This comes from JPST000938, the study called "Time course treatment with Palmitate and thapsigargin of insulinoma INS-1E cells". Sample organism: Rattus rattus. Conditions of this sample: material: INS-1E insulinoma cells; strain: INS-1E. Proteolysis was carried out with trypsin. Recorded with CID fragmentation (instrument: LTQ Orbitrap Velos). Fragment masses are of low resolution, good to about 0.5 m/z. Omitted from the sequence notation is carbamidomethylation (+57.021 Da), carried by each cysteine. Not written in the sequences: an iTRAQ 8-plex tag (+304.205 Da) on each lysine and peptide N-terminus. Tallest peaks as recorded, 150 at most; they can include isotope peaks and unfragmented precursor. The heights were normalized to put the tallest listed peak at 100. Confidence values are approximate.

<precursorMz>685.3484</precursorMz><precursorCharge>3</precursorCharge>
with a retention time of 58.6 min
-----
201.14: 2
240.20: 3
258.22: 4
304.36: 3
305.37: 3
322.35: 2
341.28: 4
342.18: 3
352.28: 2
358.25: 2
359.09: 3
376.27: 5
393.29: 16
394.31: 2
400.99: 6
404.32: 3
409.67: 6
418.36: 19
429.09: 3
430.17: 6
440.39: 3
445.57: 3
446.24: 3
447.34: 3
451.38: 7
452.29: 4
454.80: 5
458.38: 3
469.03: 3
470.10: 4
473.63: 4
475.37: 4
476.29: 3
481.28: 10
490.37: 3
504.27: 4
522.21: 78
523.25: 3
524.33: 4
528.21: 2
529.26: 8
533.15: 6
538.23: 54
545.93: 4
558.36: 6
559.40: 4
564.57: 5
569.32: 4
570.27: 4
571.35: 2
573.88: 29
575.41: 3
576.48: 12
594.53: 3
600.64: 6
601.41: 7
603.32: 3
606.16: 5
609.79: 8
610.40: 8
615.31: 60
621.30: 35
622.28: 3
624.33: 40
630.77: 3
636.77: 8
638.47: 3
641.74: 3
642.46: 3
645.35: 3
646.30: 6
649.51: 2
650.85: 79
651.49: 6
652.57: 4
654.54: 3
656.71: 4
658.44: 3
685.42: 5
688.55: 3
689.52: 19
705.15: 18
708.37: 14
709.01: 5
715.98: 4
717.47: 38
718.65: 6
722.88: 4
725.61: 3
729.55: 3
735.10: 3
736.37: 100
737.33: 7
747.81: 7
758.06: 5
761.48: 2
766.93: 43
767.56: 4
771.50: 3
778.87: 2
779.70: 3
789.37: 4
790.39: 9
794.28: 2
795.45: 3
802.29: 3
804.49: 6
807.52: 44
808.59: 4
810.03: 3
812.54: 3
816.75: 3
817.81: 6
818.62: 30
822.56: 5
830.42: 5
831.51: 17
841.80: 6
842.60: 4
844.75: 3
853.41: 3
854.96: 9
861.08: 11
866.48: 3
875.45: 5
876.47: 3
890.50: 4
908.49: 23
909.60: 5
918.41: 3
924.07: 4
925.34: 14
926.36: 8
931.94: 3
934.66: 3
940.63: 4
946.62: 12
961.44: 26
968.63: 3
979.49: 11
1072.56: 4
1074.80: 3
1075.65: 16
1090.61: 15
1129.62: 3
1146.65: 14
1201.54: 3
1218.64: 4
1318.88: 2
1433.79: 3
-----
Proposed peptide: LGTLEQEATADVEW(diox)R (prob. 0.90)
Elemental formula: C81[13C]7H140N23[15N]O32 | Calculated mass: 2053.0271 Da | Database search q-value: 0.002 | Order not shown by the fragments: W14-R15
Annotated peaks: y2 = 393.29 | y2 isotope = 394.31 | b1 = 418.36 | a2 = 447.34 | y7²⁺ = 454.80 | b2 = 475.37 | y8-H2O²⁺ = 481.28 | y3-H2O = 504.27 | y3 = 522.21 | y3 isotope = 523.25 | b7²⁺ = 538.23 | b8²⁺ = 573.88 | b3 = 576.48 | y4-H2O = 603.32 | y10-H2O²⁺ = 609.79 | b9-H2O²⁺ = 615.31 | y4 = 621.30 | y4 isotope = 622.28 | b9²⁺ = 624.33 | b10-H2O²⁺ = 650.85 | b4 = 689.52 | b11-H2O²⁺ = 708.37 | b11²⁺ = 717.47 | y5 = 736.37 | y5 isotope = 737.33 | b12²⁺ = 766.93 | y6-H2O = 789.37 | y13²⁺ or y6-NH3 = 790.39 | y6 = 807.52 | y6 isotope = 808.59 | b5 = 818.62 | b13²⁺ = 831.51 | y7 = 908.49 | y7 isotope = 909.60 | b6 = 946.62 | y8 = 979.49 | b7 = 1075.65 | b8 = 1146.65 | b11 = 1433.79